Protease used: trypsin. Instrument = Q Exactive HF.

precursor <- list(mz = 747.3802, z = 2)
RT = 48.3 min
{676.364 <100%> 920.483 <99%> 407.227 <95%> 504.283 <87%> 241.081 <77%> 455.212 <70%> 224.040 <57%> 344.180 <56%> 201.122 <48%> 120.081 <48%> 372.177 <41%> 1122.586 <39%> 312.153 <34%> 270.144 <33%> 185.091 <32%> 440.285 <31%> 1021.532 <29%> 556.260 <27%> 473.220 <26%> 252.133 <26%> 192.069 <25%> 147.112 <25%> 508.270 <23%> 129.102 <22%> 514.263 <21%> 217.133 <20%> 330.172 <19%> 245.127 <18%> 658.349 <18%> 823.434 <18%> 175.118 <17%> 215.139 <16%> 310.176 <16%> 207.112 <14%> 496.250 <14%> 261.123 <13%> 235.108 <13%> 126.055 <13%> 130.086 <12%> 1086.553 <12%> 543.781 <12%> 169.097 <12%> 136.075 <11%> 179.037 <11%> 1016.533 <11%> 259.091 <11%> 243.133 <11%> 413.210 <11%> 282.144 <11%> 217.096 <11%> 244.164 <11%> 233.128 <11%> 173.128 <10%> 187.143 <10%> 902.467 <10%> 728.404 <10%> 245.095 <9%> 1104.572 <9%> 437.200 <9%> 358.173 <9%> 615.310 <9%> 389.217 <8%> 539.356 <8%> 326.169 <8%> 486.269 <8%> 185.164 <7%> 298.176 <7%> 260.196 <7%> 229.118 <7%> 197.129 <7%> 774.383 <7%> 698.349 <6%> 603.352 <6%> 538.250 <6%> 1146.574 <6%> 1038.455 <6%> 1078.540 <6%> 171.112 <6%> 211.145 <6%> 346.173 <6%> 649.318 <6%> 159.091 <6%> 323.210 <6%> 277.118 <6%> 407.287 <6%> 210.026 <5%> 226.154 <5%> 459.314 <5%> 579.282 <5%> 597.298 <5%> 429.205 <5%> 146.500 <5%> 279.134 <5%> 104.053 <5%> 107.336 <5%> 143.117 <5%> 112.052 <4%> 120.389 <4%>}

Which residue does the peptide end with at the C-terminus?
That is lysine (K).

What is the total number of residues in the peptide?
Length: 13 residues.

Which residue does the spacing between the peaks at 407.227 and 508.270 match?
Gap of 101.043 observed, consistent with residue mass 101.048 for threonine (T).

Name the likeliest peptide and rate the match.
[Acetyl]-TDITTPFPATPYK (99%)

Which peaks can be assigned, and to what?
120.081 -> imm. F, 129.102 -> y1-H2O, 130.086 -> y1-NH3, 136.075 -> imm. Y, 147.112 -> y1, 169.097 -> internal-PA, 187.143 -> internal-IT-CO, 197.129 -> internal-IT-H2O, 201.122 -> internal-DI-CO, 215.139 -> internal-IT, 217.133 -> internal-PF-CO, 229.118 -> internal-DI, 233.128 -> internal-PY-CO, 241.081 -> b2-H2O, 245.127 -> internal-PF, 252.133 -> internal-PAT-H2O, 259.091 -> b2, 261.123 -> internal-PY, 270.144 -> internal-PAT, 310.176 -> y2, 330.172 -> y6-NH3++, 344.180 -> a3, 346.173 -> internal-TPF, 372.177 -> b3, 389.217 -> y3-H2O, 407.227 -> y3, 455.212 -> b4-H2O, 473.220 -> b4, 508.270 -> y4, 514.263 -> internal-PFPAT, 556.260 -> b5-H2O, 658.349 -> y6-H2O, 676.364 -> y6, 823.434 -> y7, 902.467 -> y8-H2O, 920.483 -> y8, 1021.532 -> y9, 1104.572 -> y10-H2O, 1122.586 -> y10